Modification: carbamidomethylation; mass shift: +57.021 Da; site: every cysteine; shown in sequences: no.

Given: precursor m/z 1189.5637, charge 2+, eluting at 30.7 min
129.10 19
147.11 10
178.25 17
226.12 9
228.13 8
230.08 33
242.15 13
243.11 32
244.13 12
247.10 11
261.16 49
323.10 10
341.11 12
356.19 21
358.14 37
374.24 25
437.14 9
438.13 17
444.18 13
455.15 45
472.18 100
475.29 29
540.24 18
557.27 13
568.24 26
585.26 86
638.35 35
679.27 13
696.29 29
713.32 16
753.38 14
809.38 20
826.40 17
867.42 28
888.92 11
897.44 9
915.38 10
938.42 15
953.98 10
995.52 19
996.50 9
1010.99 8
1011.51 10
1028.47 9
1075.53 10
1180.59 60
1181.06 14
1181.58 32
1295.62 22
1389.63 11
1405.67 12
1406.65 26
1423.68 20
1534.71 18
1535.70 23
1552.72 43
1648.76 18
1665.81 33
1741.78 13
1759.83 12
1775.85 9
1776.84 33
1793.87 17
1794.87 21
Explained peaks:
  129.10 y1-H2O
  147.11 y1
  228.13 int NI
  230.08 b2
  242.15 int IQ
  243.11 int NQ
  244.13 y2-NH3
  261.16 y2
  341.11 b3-NH3
  356.19 int QNI
  358.14 b3
  374.24 y3
  444.18 a4
  455.15 b4-NH3
  472.18 b4
  475.29 y4
  557.27 a5
  568.24 b5-NH3
  585.26 b5
  638.35 y5
  696.29 b6-NH3
  713.32 b6
  753.38 y6
  809.38 b7-NH3
  826.40 b7
  867.42 y7
  888.92 y15-NH3++
  897.44 y15++
  938.42 b8-NH3
  953.98 y16++
  995.52 y8
  1010.99 y17++
  1180.59 y10
  1181.06 prec-NH3++
  1295.62 y11
  1405.67 y12-H2O
  1406.65 y12-NH3
  1423.68 y12
  1534.71 y13-H2O
  1535.70 y13-NH3
  1552.72 y13
  1665.81 y14
  1775.85 y15-H2O
  1776.84 y15-NH3
  1793.87 y15
  1794.87 y15 13C
Suggested sequence: DNQNIQIEQDGQKNDYTLNK [99%]
PTMs: none | Calculated mass: 2377.1146 Da | Backbone bonds with an ion: 17 of 19 | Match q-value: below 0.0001 | Neutral mass: 2377.113 Da

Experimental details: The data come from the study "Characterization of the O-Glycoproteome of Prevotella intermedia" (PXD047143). The specimen is from Prevotella intermedia ATCC 25611 = DSM 20706. Recorded for this sample: strain: ATCC 25611. The digestion used trypsin. Measured on Orbitrap Fusion Lumos.